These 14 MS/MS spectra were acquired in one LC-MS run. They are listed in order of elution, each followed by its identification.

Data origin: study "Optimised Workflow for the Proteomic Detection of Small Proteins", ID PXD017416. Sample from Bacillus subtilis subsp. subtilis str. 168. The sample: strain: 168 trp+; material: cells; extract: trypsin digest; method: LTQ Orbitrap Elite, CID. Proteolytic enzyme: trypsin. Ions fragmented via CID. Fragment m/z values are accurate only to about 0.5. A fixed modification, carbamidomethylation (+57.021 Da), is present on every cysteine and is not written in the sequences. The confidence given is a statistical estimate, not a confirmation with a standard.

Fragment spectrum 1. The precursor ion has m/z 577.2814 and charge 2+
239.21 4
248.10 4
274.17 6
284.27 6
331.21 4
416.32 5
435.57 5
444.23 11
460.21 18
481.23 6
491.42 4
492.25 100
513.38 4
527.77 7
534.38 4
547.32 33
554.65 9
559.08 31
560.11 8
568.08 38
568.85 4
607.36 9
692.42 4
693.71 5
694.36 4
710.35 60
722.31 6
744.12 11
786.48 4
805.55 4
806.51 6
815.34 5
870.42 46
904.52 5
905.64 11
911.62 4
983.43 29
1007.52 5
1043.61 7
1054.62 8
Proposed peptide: VALCYSPSEK, probability 99%
Theoretical neutral mass: 1152.5485 Da | Species: Bacillus subtilis
Peak annotations: y5++ 274.17, b3 284.27, a4 416.32, b4 444.23, y4 460.21, y8++ 492.25, y9++ 527.77, y5 547.32, p-H2O++ 568.08, b5 607.36, y6-H2O 692.42, b6 694.36, y6 710.35, y7 870.42, y8 983.43, b9 1007.52, y9 1054.62

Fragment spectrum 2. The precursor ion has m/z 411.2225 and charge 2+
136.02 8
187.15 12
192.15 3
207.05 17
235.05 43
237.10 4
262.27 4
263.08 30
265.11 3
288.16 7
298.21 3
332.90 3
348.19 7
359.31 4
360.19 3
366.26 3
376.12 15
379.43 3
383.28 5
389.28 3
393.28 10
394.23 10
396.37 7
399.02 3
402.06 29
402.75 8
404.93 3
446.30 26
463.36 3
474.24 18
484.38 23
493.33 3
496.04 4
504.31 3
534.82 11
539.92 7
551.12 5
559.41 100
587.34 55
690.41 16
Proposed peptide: MMLSALR, probability 99%
Theoretical neutral mass: 820.4299 Da | Species: Bacillus subtilis
Peak annotations: a2 235.05, b2 263.08, y2 288.16, a3 348.19, y3 359.31, b3 376.12, p-H2O++ 402.06, y4 446.30, y5 559.41, y6 690.41

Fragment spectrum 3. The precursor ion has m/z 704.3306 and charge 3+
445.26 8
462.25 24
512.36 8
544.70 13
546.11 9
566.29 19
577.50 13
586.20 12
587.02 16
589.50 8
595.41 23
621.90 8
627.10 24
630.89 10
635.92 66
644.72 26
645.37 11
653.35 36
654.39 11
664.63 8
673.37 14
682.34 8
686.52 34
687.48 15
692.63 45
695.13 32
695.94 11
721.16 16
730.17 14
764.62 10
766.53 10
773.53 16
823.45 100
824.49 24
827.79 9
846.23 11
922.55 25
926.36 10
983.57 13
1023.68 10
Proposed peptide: ERGDDWSNQTVGISYAANK, probability 99%
Theoretical neutral mass: 2109.9716 Da | Species: Bacillus subtilis
Peak annotations: y9++ 462.25, y10++ 512.36, b9++ 544.70, y5 566.29, b10++ 595.41, b11-H2O++ 635.92, b11++ 644.72, y6 653.35, y6 13C 654.39, b12++ 673.37, b13++ 730.17, y7 766.53, b14++ 773.53, y8 823.45, y8 13C 824.49, y9 922.55, y10 1023.68

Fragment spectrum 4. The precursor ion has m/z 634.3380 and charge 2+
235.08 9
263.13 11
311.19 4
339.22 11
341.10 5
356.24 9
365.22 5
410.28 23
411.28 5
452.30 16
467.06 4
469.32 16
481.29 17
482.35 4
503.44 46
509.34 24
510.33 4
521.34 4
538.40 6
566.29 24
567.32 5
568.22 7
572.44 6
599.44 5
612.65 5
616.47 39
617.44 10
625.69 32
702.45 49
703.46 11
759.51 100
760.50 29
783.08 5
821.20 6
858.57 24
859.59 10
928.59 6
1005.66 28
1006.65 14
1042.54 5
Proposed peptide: YVFVGPSITER, probability 90%
Theoretical neutral mass: 1266.6608 Da | Species: Bacillus subtilis
Peak annotations: a2 235.08, b2 263.13, b3 410.28, b3 13C 411.28, a4 481.29, y9++ 503.44, b4 509.34, b4 13C 510.33, a5 538.40, b5 566.29, b5 13C 567.32, p-H2O++ 625.69, y6 702.45, y6 13C 703.46, y7 759.51, y7 13C 760.50, y8 858.57, y8 13C 859.59, y9 1005.66, y9 13C 1006.65

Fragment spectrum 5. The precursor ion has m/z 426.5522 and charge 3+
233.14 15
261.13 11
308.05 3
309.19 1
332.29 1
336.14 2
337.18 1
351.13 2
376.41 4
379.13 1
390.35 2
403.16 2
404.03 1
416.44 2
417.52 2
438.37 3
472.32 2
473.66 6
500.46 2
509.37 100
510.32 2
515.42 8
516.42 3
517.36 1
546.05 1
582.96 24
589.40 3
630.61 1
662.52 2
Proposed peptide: LFAATEHWFR, probability 90%
Theoretical neutral mass: 1276.6353 Da | Species: Bacillus subtilis
Peak annotations: a2 233.14, b2 261.13, y6++ 438.37, y7++ 473.66, y8++ 509.37, y9++ 582.96

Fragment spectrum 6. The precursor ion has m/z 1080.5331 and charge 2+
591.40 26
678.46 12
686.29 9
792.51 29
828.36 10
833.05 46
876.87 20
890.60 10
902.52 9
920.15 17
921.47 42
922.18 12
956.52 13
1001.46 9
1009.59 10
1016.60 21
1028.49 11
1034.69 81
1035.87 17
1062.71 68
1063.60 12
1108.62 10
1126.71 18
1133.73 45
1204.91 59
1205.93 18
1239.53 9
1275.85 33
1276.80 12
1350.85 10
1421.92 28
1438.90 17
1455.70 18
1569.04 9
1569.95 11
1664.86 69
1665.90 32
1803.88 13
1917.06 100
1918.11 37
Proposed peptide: SAYSSPEYAAVLESNPHIPK, probability 99%
Theoretical neutral mass: 2159.0535 Da | Species: Bacillus subtilis
Peak annotations: y5 591.40, y7 792.51, y15++ 833.05, y16++ 876.87, b17++ 902.52, y17++ 920.15, y8 921.47, b9 956.52, y18++ 1001.46, b10-H2O 1009.59, y9-H2O 1016.60, y9 1034.69, y9 13C 1035.87, b11-H2O 1108.62, b11 1126.71, y10 1133.73, y11 1204.91, y11 13C 1205.93, y12 1275.85, y12 13C 1276.80, b13-H2O 1350.85, y13-NH3 1421.92, y13 1438.90, b14 1455.70, b15 1569.95, y15 1664.86, y15 13C 1665.90, b17 1803.88, b18 1917.06, b18 13C 1918.11

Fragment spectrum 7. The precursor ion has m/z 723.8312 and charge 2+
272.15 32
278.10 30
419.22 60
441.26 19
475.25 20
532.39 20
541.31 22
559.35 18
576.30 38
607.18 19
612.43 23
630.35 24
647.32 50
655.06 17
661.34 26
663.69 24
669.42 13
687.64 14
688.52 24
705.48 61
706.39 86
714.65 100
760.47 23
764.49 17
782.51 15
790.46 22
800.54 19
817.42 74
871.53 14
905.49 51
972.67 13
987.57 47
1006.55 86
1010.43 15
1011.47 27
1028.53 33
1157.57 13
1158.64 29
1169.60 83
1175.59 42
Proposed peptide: YNYTDEELFPR, probability 99%
Theoretical neutral mass: 1445.6463 Da | Species: Bacillus subtilis
Peak annotations: y2 272.15, b2 278.10, y3 419.22, b3 441.26, y4 532.39, y5 661.34, p-H2O++ 714.65, y6 790.46, y7 905.49, y8 1006.55, b8-H2O 1010.43, b8-NH3 1011.47, b8 1028.53, b9-H2O 1157.57, b9-NH3 1158.64, y9 1169.60, b9 1175.59

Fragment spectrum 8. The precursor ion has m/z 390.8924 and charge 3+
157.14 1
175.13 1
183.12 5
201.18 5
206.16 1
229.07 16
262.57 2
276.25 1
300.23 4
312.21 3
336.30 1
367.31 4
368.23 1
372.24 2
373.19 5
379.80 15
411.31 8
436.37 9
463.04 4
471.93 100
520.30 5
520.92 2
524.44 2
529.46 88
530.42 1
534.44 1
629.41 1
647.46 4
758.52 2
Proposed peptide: IDALSFIVHR, probability 99%
Theoretical neutral mass: 1169.6557 Da | Species: Bacillus subtilis
Peak annotations: a2 201.18, b2 229.07, b3 300.23, y2 312.21, y6++ 379.80, y3 411.31, y7++ 436.37, y8-H2O++ 463.04, y8++ 471.93, y9-H2O++ 520.30, y9++ 529.46, b6 647.46, y6 758.52

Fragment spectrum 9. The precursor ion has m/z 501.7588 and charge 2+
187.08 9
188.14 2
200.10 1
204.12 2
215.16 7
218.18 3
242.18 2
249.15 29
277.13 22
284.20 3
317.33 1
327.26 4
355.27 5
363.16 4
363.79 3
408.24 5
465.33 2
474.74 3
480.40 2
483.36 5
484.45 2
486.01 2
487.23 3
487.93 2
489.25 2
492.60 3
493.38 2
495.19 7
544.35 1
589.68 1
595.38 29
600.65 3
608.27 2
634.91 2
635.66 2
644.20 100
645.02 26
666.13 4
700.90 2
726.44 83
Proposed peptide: YIMPFFGK, probability 95%
Theoretical neutral mass: 1001.5045 Da | Species: Bacillus subtilis
Peak annotations: y2-NH3 187.08, a2 249.15, b2 277.13, y6++ 363.79, b3 408.24, b4-H2O 487.23, y5 595.38, y6 726.44

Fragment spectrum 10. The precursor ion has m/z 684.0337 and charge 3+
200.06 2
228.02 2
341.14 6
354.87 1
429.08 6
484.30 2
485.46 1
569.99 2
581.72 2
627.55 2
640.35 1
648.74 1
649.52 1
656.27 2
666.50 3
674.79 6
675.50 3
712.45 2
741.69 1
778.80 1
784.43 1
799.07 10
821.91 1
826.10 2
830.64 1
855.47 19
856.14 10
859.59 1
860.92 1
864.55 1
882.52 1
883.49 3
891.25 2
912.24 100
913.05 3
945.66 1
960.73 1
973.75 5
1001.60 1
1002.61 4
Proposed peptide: NIILDDANLKDLYLMSAK, probability 90%
Theoretical neutral mass: 2049.0816 Da | Species: Bacillus subtilis
Peak annotations: b2 228.02, b3 341.14, y12-H2O++ 674.79, y14++ or b14-H2O++ 799.07, y15++ 855.47, y16++ 912.24

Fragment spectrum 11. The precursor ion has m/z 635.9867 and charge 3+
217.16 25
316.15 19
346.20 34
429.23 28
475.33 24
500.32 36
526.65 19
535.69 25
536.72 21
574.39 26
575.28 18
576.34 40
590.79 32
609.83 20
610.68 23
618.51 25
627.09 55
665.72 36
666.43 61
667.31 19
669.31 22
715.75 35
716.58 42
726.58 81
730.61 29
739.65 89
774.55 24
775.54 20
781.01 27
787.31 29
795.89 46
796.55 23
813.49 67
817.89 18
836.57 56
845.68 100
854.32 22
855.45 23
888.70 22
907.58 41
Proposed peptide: SEVIFPYAWSGPYYVK, probability 99%
Theoretical neutral mass: 1904.9349 Da | Species: Bacillus subtilis
Peak annotations: b2 217.16, b3 316.15, b4 429.23, y8++ 500.32, y9++ 535.69, b5 576.34, b10++ 590.79, y11++ 665.72, y5 669.31, y6 726.58, y12-H2O++ 730.61, y12++ 739.65, y13++ 795.89, y7 813.49, b7 836.57, y14++ 845.68, b8 907.58

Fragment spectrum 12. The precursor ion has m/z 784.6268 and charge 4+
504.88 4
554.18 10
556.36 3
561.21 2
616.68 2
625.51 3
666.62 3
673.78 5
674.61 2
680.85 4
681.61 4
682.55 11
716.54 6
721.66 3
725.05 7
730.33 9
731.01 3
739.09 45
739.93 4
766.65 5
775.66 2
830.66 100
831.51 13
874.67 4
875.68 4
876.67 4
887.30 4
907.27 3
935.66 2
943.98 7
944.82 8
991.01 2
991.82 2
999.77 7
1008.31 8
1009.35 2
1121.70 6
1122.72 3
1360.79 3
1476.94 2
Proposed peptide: LQWHDVNDIQNLPMAPGDGHILDFMMK, probability 90%
Theoretical neutral mass: 3134.4776 Da | Species: Bacillus subtilis
Peak annotations: b8++ 504.88, y15+++ 554.18, y4 556.36, b10++ 625.51, y12++ 680.85, b11++ 682.55, y13++ 716.54, b12-H2O++ or b12-NH3++ 730.33, b12++ 739.09, y15++ 830.66, y17++ 943.98, b9 1121.70, b9 13C 1122.72, y12 1360.79

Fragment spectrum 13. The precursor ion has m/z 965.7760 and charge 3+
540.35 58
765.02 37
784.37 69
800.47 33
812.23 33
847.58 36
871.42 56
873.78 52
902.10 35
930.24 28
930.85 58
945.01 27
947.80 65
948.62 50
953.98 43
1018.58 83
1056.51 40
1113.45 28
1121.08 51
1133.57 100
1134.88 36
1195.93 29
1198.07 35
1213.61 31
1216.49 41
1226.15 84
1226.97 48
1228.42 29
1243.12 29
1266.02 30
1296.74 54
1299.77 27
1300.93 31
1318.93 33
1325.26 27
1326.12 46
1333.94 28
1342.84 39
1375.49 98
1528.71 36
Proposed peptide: AGPATICISQDVEGEAYDFDESFFVK, probability 90%
Theoretical neutral mass: 2894.2957 Da | Species: Bacillus subtilis
Peak annotations: y4 540.35, b15++ 765.02, b8 784.37, b16++ 800.47, y7 or b9 871.42, b18-H2O++ 930.24, y8 1018.58, y18++ 1056.51, y19++ 1113.45, y9 1133.57, b21++ 1134.88, b12 1213.61, b23-H2O++ 1243.12, y10 1296.74, b15 1528.71

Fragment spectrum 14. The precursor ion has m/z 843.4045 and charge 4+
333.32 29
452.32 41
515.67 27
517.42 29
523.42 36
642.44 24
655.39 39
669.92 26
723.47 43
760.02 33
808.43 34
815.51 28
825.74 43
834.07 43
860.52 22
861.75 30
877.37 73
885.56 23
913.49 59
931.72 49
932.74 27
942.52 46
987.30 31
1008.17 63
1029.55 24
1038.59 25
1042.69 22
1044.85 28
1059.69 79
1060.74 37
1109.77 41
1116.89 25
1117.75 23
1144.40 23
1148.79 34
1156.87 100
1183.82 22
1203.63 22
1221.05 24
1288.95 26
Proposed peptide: GIENVEFAAGAPSLMMGDSLASIATDVEAANYR, probability 90%
Theoretical neutral mass: 3369.5857 Da | Species: Bacillus subtilis
Peak annotations: y3 452.32, y4 523.42, b6 642.44, y6 723.47, b8 860.52, y17++ 877.37, b9 931.72, b9 13C 932.74, y18++ 942.52, b20-H2O++ 987.30, y19++ 1008.17, y9 1038.59, b11-NH3 1042.69, b11 1059.69, b11 13C 1060.74, y10 1109.77, y22++ 1156.87, y24++ 1221.05